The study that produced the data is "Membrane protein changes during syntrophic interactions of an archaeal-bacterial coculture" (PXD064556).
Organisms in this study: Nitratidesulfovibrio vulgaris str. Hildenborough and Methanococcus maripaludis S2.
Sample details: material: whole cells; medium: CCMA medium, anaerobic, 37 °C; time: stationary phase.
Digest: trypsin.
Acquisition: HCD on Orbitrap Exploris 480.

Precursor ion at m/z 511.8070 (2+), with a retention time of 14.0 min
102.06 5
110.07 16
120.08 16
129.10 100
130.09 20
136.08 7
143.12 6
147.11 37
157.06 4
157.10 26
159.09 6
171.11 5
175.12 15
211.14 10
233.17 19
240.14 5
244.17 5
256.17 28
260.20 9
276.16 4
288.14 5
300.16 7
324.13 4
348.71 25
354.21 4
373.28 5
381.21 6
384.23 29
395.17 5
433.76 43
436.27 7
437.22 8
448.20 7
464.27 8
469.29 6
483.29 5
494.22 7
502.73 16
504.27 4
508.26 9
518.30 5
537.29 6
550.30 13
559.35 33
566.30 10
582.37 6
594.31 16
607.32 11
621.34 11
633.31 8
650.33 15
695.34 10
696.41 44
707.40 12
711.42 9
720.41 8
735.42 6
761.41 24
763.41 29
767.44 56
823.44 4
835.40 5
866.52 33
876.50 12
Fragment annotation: 147.11 [y1 +K] | 260.20 [y2 +L] | 373.28 [y3 +L] | 559.35 [y5 +GE] | 696.41 [y6 +H] | 348.71 [y6++] | 767.44 [y7 +A] | 384.23 [y7++] | 866.52 [y8 +V] | 433.76 [y8++] | 157.10 [b2 +GV] | 256.17 [b3 +V] | 464.27 [b5 +AH] | 650.33 [b7 +GE] | 763.41 [b8 +L] | 876.50 [b9 +L] | 130.09 [y1-NH3] | 129.10 [a2] | 436.27 [a5] | 735.42 [a8] | 143.12 [internal-VA-CO] | 171.11 [internal-VA] | 300.16 [internal-GEL] | 324.13 [internal-HGE] | 395.17 [internal-AHGE] | 437.22 [internal-HGEL] | 102.06 [E immonium] | 110.07 [H immonium]
Possible sequences:
- GVVAHGELLK (prob. 99%)
Mods: none
Molecular formula: C46H79N13O13
Monoisotopic mass: 1021.5920 Da
Mass error: +7.2 ppm
Intensity explained: 66%
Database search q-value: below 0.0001
Protein's organism: Nitratidesulfovibrio vulgaris